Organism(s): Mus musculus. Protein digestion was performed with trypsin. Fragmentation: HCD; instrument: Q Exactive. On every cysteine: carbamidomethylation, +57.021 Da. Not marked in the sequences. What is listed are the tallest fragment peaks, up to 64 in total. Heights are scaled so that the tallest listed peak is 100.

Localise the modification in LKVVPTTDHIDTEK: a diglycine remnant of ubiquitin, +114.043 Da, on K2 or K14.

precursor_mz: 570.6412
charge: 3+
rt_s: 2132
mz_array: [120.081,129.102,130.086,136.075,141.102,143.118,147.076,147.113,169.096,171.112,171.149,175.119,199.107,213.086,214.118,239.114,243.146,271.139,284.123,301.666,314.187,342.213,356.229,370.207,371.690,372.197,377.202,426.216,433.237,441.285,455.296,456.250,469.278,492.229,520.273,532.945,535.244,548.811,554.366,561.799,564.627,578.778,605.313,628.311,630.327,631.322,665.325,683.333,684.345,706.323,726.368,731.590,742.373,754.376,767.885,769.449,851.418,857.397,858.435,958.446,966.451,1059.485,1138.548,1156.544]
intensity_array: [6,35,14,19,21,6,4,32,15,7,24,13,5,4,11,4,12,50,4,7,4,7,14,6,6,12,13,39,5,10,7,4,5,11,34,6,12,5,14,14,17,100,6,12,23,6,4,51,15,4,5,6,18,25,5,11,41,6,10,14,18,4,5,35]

K2 is the modified position, so the peptide reads LK(gg)VVPTTDHIDTEK. Evidence: y1 at 147.113, y10++ at 578.778 and y10 at 1156.544. Fits K2. Does not fit K14.

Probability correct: 99%
Fragment annotation: 147.113 [y1]; 377.202 [y3]; 492.229 [y4]; 605.313 [y5]; 742.373 [y6]; 371.690 [y6++]; 857.397 [y7]; 958.446 [y8]; 1059.485 [y9]; 1156.544 [y10]; 578.778 [y10++]; 628.311 [y11++]; 532.945 [y13+++]; 356.229 [b2]; 455.296 [b3]; 554.366 [b4]; 129.102 [y1-H2O]; 130.086 [y1-NH3]; 665.325 [internal-PTTDHI]